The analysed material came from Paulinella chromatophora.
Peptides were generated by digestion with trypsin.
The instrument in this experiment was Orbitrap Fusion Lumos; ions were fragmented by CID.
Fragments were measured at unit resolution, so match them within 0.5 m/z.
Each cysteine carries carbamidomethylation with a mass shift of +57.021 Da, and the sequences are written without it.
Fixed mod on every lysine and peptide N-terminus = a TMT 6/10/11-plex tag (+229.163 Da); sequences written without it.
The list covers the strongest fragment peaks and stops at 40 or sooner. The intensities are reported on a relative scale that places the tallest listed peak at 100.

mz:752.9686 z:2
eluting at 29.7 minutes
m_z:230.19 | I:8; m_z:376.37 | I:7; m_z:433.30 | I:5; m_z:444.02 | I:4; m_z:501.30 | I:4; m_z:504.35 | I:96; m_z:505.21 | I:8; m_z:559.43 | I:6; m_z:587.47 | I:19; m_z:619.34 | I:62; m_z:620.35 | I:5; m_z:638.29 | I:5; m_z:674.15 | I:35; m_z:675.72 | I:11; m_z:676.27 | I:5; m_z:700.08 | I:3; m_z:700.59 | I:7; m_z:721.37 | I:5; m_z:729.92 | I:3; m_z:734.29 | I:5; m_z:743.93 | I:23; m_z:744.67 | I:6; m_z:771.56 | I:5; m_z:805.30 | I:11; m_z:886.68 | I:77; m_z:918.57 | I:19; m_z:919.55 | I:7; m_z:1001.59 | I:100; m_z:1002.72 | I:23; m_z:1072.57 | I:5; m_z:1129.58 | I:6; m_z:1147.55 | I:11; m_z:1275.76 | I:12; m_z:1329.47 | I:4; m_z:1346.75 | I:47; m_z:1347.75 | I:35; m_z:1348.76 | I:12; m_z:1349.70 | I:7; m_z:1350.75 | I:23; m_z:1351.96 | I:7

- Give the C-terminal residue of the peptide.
  Residue: lysine (K).

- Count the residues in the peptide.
  It has 8 residues.

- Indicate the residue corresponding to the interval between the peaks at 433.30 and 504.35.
  Observed difference: 71.05. Matching residue: alanine (A). Residue mass: 71.04.

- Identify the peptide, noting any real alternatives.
  KLADDAGK
Confidence in the match: 0.99

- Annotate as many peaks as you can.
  {"1001.59": "b5", "504.35": "y3", "886.68": "b4", "619.34": "y4", "743.93": "p-H2O++", "1002.72": "b5 isotope", "918.57": "y7", "587.47": "b1", "805.30": "y6", "505.21": "y3 isotope", "700.59": "b2", "376.37": "y1", "919.55": "y7 isotope", "1129.58": "b7", "559.43": "a1", "620.35": "y4 isotope", "433.30": "y2", "734.29": "y5", "771.56": "b3", "1072.57": "b6", "501.30": "b5++"}

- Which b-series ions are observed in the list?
  b1, b2, b3, b4, b5, b6 and b7.